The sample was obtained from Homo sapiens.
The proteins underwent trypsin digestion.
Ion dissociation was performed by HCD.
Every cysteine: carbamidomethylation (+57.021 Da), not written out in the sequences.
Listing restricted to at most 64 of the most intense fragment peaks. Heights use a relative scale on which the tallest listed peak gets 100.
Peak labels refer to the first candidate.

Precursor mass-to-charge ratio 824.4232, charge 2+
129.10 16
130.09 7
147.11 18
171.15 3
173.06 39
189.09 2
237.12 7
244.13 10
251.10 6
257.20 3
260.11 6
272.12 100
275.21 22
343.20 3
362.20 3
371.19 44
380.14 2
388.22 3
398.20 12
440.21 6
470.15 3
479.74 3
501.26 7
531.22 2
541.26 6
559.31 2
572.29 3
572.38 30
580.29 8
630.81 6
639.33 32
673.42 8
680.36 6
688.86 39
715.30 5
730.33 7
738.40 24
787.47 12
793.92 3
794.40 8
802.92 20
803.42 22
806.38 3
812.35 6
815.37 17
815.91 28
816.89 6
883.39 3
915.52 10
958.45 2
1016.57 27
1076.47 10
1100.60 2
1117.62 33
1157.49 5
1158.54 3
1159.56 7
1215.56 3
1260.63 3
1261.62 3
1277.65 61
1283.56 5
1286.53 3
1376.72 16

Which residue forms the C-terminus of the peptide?
K (lysine).

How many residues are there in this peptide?
Residues: 14.

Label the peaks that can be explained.
147.11 y1+ +K | 275.21 y2+ +K | 572.38 y5+ +PTV | 673.42 y6+ +T | 787.47 y7+ +N | 915.52 y8+ +Q | 1016.57 y9+ +T | 1117.62 y10+ +T | 559.31 y10++ | 1277.65 y11+ +C | 639.33 y11++ | 1376.72 y12+ +V | 688.86 y12++ | 738.40 y13++ +V | 173.06 b1+ +(+43.01)-E | 272.12 b2+ +V | 371.19 b3+ +V | 531.22 b4+ +C | 1076.47 b9+ | 129.10 y1-H2O+ | 130.09 y1-NH3+ | 257.20 y2-H2O+ | 1100.60 y10-NH3+ | 1260.63 y11-NH3+ | 630.81 y11-NH3++ | 715.30 b6-H2O+ | 244.13 a2+ | 343.20 a3+ | 815.91 precursor-NH3++ | 260.11 int(VC)

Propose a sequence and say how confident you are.
(+43.01)-EVVCTTQNTPTVKK
Estimated confidence: 99%
Competing matches: none